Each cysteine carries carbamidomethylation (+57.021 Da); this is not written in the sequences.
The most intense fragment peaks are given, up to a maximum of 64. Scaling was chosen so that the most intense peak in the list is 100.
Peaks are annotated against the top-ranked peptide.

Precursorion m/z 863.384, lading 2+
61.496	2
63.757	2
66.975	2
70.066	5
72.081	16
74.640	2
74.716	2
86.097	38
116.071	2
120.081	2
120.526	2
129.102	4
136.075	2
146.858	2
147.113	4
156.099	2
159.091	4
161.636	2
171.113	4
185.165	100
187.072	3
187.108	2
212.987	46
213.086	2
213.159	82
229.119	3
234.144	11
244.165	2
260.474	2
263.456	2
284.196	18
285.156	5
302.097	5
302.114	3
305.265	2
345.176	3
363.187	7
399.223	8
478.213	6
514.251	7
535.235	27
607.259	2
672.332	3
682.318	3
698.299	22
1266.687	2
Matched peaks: 147.113 [y_1 +K], 234.144 [y_2 +S], 363.187 [y_3 +E], 478.213 [y_4 +D], 535.235 [y_5 +G], 698.299 [y_6 +Y], 213.159 [b_2 +LV], 284.196 [b_3 +A], 399.223 [b_4 +D], 514.251 [b_5 +D], 129.102 [y_1-H2O], 345.176 [y_3-H2O], 682.318 [b_6-H2O], 185.165 [a_2], 171.113 [internal VA], 187.072 [internal AD], 302.097 [internal ADD], 302.114 [internal DW], 72.081 [imm V], 86.097 [imm L/I], 136.075 [imm Y], 159.091 [imm W]
Best hit: LVADDWDNVYGDESK - 99%
Modified residues: none
Chemical formula: C75H108N18O29
Theoretical neutral mass: 1724.7530 Da
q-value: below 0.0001
Source protein: Protein disulfide-isomerase (CNAG_06240, J9VW50)
Taxon: Cryptococcus neoformans

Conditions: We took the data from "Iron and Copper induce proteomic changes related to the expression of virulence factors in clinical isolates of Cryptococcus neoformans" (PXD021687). This one is from Cryptococcus neoformans VNI. The sample: strain: clinical isolate 2807 (VNI); material: cytoplasmic protein extract of yeast cells; medium: minimal medium. Cleaved with trypsin. Acquisition was done on Q Exactive HF.